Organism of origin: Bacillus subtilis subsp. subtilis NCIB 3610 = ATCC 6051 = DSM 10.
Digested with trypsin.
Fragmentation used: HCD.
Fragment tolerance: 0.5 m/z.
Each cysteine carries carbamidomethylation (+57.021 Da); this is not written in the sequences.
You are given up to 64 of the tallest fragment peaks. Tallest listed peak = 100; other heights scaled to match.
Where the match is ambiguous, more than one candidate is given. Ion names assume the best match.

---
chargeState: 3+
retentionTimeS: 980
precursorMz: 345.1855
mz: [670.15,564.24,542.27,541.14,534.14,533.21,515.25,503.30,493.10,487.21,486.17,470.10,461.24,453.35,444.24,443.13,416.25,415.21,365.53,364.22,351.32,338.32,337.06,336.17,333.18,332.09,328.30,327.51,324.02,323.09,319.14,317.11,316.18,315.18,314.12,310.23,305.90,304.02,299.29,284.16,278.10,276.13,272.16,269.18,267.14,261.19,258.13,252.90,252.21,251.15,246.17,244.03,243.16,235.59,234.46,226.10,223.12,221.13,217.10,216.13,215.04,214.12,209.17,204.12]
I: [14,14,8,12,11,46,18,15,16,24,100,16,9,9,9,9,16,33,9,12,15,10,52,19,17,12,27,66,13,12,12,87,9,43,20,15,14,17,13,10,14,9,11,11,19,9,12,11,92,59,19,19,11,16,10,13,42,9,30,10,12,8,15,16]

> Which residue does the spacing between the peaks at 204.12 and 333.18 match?
Gap of 129.06 observed, consistent with residue mass 129.04 for glutamate (E).

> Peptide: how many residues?
Residue count: 9.

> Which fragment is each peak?
- y_2, 204.12
- a_2, 223.12
- y_4^2+, 235.59
- b_2, 251.15
- y_3, 333.18
- b_6^2+, 351.32
- b_3, 364.22
- b_5, 564.24

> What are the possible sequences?
HLIEAHEGK (confidence 99%)

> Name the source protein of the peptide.
Alkaline phosphatase synthesis sensor protein PhoR (phoR, P23545), residues 546 to 554.